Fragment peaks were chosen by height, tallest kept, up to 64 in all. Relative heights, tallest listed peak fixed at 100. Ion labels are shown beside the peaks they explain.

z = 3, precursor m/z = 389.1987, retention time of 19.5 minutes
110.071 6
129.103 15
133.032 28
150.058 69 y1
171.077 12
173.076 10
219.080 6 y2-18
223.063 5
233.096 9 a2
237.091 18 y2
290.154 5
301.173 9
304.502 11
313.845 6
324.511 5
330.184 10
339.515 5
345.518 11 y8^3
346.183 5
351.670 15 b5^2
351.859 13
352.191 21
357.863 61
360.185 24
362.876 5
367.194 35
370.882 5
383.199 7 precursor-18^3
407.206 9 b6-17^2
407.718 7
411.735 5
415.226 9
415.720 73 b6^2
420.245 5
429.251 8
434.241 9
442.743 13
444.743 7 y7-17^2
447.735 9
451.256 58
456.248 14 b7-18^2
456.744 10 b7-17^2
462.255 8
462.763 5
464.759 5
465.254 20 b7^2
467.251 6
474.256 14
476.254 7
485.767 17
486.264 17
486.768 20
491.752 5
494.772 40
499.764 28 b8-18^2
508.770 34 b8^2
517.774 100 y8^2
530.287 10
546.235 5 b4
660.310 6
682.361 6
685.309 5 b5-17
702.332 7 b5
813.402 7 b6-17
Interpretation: MERERKVSM [near certain]
PTMs: none
Elemental formula: C46H84N16O15S2
Intensity explained: 44%
Backbone bonds with an ion: 6 of 8
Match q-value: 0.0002
Protein: Casein kinase I isoform delta (CSNK1D, P48730)
Residues: 363-371
Species: Homo sapiens
Neutral mass: 1164.574 Da
Stretches of unproven order: E2-E4

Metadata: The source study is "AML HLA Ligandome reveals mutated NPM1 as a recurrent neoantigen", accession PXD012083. Species sampled: Homo sapiens. Sample conditions: clinical group: acute myeloid leukemia; extract: HLA-bound peptides (immunoprecipitation). Was there a digestion step? No, the peptides were measured without protease treatment. Fragmented using HCD.